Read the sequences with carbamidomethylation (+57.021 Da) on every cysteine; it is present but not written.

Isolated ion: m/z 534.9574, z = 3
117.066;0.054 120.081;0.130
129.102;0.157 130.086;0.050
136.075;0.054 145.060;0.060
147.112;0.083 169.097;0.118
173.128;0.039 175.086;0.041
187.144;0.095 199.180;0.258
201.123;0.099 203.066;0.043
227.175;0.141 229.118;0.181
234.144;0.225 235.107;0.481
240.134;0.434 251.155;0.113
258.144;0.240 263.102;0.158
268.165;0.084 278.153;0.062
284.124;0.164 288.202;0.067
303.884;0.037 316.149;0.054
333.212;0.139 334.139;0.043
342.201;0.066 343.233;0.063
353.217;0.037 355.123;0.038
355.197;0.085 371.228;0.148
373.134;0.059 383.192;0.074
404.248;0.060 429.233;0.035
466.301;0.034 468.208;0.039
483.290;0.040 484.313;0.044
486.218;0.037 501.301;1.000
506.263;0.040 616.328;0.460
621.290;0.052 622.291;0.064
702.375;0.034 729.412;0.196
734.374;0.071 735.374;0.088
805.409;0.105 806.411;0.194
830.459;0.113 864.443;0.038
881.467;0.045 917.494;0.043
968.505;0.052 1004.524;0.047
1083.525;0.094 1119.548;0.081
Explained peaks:
- 117.066: a2
- 129.102: y1-18
- 130.086: y1-17
- 145.060: b2
- 147.112: y1
- 169.097: internal-PA
- 173.128: internal-SL-28
- 199.180: internal-LL-28
- 201.123: internal-SL
- 203.066: internal-DS
- 227.175: internal-LL
- 229.118: internal-ID
- 234.144: y2
- 240.134: b3-18
- 251.155: y5^2+
- 258.144: b3
- 268.165: internal-PAV
- 284.124: internal-DPA
- 316.149: internal-IDS
- 333.212: y3
- 342.201: internal-LID
- 343.233: a4
- 353.217: b4-18
- 355.197: internal-PAVS
- 371.228: b4
- 383.192: internal-DPAV
- 404.248: y4
- 429.233: internal-LIDS
- 466.301: b5-18
- 483.290: y5-18
- 484.313: b5
- 501.301: y5
- 616.328: y6
- 729.412: y7
- 830.459: y8
- 917.494: y9
- 1004.524: y10
- 1119.548: y11
Peptide call: GSLLIDSSTIDPAVSK
Assignment confidence: 0.99
Mods: none; Precursor error: -0.5 ppm; Matched intensity: 71%; Backbone bonds with an ion: 14 of 15; Observed mass: 1601.850 Da; Residues the ladder does not order: G1-S2
Likely co-fragmented peptide: DFALDVEMK (2+, m/z 534.26): b2 263.102, y2 278.153, b3 334.139, y4 506.263, y5 621.290, y6 734.374, y7 805.409

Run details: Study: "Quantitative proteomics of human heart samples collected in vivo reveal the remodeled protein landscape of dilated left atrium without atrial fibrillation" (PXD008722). Organism of origin: Homo sapiens. The proteins were cleaved with trypsin. For these measurements the instrument was Q Exactive and fragmentation was done by HCD.